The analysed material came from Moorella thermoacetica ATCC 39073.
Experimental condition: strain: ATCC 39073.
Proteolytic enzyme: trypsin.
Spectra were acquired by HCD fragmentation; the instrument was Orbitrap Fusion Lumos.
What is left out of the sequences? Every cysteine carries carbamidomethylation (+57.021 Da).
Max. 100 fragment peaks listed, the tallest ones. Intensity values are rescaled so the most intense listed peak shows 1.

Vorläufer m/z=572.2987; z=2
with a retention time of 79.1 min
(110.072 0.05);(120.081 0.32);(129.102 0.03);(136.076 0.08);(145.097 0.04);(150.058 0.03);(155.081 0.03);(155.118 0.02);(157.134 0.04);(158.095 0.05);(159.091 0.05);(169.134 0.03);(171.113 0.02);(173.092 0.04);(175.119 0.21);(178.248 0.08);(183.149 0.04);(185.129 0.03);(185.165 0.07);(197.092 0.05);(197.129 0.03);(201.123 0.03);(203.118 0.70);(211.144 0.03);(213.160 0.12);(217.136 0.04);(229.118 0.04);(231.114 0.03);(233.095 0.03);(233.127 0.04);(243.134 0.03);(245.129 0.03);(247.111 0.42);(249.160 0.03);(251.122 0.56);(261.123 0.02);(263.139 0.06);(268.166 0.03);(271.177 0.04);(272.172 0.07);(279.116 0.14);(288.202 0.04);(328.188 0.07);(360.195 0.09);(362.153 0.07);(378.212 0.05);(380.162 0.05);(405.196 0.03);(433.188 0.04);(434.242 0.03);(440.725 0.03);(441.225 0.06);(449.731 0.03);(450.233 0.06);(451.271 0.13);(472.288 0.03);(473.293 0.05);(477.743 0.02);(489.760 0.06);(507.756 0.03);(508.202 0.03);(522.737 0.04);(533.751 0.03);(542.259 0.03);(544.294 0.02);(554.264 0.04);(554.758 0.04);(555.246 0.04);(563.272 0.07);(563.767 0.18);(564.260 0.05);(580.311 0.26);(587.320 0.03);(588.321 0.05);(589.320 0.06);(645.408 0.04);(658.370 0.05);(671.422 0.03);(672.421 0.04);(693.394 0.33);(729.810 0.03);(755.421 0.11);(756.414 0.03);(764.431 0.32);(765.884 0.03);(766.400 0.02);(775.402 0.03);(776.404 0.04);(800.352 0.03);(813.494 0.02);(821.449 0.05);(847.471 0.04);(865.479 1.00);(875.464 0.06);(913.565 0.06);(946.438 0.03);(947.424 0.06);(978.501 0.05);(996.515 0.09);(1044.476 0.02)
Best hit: FMTAIEYLR
Estimated confidence: 0.99
Not ruled out: none
Chemical formula: C53H82N12O14S; Calculated monoisotopic mass: 1142.5794 Da; Matched intensity: 50%; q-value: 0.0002
Marked peaks: 175.119 [y1], 288.202 [y2], 451.271 [y3], 580.311 [y4], 693.394 [y5], 764.431 [y6], 865.479 [y7], 996.515 [y8], 279.116 [b2], 380.162 [b3], 158.095 [y1-NH3], 271.177 [y2-NH3], 434.242 [y3-NH3], 847.471 [y7-H2O], 978.501 [y8-H2O], 489.760 [y8-H2O²⁺], 362.153 [b3-H2O], 433.188 [b4-H2O], 251.122 [a2], 145.097 [int. TA-CO], 155.081 [int. TA-H2O], 157.134 [int. AI-CO], 173.092 [int. TA], 185.129 [int. AI], 233.095 [int. MT], 243.134 [int. IE], 120.081 [imm. F], 136.076 [imm. Y]